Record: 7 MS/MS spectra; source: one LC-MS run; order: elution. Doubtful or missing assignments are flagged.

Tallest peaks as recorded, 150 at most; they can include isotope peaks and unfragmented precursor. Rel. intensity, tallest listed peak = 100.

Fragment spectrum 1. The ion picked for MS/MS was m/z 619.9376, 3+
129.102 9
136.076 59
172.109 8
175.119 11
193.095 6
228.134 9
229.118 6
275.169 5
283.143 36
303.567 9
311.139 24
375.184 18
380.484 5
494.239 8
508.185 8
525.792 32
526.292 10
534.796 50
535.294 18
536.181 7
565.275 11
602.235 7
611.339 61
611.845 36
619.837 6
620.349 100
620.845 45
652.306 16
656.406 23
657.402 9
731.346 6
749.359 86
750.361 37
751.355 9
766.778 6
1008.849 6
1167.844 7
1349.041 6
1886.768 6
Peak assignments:
- 175.119: y1
- 494.239: y4
- 565.275: y5
- 283.143: y5(2+)
- 652.306: y6
- 749.359: y7
- 375.184: y7(2+)
- 311.139: b2
- 731.346: y7-H2O
- 228.134: int(VQ)
- 136.076: immonium Y
- 750.361: y7 M+1
Proposed peptide: YFVQGM(ox)GYM(ox)PSASMTR
Chance of being right: 90%
Modified residues: oxidation on M6 and oxidation on M9; Bonds covered: 6 of 15; Observed mass: 1856.791 Da

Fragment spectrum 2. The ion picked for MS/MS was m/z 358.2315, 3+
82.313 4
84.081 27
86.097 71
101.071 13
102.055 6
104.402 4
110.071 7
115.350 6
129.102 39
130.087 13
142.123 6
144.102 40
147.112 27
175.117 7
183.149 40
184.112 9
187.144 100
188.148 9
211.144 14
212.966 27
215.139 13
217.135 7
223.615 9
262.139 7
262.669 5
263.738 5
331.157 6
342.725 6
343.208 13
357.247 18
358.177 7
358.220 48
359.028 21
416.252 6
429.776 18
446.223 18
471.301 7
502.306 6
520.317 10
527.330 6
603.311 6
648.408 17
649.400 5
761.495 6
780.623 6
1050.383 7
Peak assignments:
- 147.112: y1
- 520.317: y4
- 648.408: y5
- 761.495: y6
- 429.776: y7(2+)
- 215.139: b2
- 129.102: y1-H2O
- 130.087: y1-NH3
- 502.306: y4-H2O
- 187.144: a2
- 183.149: int(IP-CO)
- 211.144: int(IP)
- 84.081: immonium K-NH3
- 86.097: immonium L/I
- 188.148: a2 M+1
Proposed peptide: TIPIKYPLK
Chance of being right: 90%
Modified residues: none; Bonds covered: 5 of 8; Observed mass: 1071.673 Da

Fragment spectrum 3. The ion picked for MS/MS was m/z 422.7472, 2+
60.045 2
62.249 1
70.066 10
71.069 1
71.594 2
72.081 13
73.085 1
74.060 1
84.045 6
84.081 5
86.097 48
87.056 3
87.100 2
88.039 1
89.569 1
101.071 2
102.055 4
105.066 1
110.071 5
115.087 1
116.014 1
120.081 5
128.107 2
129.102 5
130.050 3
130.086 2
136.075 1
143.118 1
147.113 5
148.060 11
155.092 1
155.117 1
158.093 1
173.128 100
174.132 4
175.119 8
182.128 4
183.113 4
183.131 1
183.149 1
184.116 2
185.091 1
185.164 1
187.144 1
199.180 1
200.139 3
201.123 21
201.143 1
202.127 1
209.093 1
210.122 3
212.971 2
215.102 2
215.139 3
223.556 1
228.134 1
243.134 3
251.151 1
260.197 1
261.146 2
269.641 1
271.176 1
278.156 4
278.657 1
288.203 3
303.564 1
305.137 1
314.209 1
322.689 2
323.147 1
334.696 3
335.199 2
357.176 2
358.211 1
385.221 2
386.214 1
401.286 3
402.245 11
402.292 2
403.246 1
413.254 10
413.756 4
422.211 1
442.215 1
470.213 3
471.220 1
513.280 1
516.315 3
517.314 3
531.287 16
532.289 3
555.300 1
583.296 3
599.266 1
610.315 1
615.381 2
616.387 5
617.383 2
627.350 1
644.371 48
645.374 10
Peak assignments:
- 175.119: y1
- 288.203: y2
- 402.245: y3
- 531.287: y4
- 644.371: y5
- 322.689: y5(2+)
- 201.123: b2
- 314.209: b3
- 158.093: y1-NH3
- 271.176: y2-NH3
- 385.221: y3-NH3
- 513.280: y4-H2O
- 627.350: y5-NH3
- 183.113: b2-H2O
- 60.045: a1
- 173.128: a2
- 200.139: int(NL-CO)
- 215.139: int(LE-CO)
- 228.134: int(NL)
- 243.134: int(LE)
- 357.176: int(LEN)
- 84.045: immonium E-H2O
- 86.097: immonium L/I
- 87.056: immonium N
- 102.055: immonium E
- 87.100: immonium L/I M+1
- 174.132: a2 M+1
- 201.143: int(NL-CO) M+1
- 202.127: b2 M+1
- 403.246: y3 M+1
- 532.289: y4 M+1
- 645.374: y5 M+1
Proposed peptide: SILENLR
Chance of being right: 75%
Observed mass: 843.480 Da

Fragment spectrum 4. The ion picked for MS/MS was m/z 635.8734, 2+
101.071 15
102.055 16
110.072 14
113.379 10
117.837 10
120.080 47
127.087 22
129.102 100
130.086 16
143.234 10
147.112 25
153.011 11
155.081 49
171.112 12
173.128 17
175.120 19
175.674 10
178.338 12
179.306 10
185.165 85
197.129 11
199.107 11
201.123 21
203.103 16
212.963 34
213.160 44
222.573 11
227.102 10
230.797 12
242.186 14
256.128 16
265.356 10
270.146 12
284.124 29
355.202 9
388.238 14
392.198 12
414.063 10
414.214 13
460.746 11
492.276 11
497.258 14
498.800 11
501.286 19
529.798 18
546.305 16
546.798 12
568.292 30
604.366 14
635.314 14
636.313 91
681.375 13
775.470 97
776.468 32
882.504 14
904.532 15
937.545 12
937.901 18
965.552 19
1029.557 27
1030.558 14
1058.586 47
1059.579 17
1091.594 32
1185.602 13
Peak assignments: nothing assigned
Proposed peptide: no confident match
Observed mass: 1269.732 Da

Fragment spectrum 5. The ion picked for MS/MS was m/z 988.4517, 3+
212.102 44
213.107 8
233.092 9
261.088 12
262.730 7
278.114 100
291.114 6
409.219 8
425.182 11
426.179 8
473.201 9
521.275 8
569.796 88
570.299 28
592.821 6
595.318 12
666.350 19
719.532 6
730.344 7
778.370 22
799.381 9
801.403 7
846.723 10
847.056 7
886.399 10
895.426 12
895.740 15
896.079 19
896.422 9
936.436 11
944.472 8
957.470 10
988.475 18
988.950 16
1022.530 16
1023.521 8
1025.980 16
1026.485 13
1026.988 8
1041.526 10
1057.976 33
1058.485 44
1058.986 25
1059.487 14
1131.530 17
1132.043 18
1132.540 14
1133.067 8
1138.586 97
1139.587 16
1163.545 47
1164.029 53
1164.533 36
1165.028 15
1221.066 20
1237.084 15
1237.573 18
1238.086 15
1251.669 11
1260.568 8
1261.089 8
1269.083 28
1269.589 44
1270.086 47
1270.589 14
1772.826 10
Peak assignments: nothing assigned
Proposed peptide: not identified
Observed mass: 2962.333 Da

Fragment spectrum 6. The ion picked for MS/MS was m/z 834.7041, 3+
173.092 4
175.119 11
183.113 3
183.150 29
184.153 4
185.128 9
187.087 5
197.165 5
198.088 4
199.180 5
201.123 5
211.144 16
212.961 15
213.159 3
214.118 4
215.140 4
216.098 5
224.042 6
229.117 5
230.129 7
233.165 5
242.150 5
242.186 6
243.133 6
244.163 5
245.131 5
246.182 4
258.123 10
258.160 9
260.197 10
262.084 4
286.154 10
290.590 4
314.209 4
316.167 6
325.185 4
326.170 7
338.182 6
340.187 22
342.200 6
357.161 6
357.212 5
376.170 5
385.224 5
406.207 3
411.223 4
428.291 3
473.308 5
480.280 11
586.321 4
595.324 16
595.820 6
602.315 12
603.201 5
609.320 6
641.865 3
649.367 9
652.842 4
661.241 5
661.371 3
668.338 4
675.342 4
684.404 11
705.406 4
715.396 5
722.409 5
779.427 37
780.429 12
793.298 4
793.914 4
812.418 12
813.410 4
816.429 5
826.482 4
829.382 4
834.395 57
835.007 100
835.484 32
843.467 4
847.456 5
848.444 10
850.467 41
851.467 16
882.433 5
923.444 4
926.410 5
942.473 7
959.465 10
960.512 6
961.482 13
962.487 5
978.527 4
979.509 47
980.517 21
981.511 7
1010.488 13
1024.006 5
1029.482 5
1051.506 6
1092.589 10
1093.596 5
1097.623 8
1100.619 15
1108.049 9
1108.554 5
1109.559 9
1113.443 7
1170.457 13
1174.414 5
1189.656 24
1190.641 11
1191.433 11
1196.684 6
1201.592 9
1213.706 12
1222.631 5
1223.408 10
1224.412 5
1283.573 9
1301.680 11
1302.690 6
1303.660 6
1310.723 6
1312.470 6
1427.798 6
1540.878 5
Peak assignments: nothing assigned
Proposed peptide: unassigned
Observed mass: 2501.090 Da

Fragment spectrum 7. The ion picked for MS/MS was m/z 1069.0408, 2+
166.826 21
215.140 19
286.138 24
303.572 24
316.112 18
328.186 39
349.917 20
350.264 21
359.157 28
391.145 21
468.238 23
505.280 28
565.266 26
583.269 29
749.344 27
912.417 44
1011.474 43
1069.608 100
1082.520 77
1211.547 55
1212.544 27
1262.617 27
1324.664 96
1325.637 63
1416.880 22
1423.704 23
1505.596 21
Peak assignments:
- 505.280: y4
- 749.344: y6
- 912.417: y7
- 1011.474: y8
- 1082.520: y9
- 1211.547: y10
- 1324.664: y11
- 1423.704: y12
- 468.238: b5-H2O
- 583.269: b6-H2O
- 215.140: a2
- 328.186: int(VDL)
- 359.157: int(SGVD)
- 1212.544: y10 M+1
Proposed peptide: ELSGVDLVIEAVYEDMNLK
Chance of being right: 90%
Modified residues: none; Bonds covered: 8 of 18; Observed mass: 2136.067 Da

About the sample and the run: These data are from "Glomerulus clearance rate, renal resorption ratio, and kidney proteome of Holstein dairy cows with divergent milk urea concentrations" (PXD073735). Sample origin: Bos taurus. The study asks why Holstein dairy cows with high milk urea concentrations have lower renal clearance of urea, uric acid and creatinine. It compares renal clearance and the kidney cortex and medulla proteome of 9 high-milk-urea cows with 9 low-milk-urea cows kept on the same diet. The sample: strain: German Holstein; material: kidney cortex and medulla; medium: total mixed ration, 15% crude protein. Proteolysis was carried out with trypsin. Which instrument? Q Exactive HF.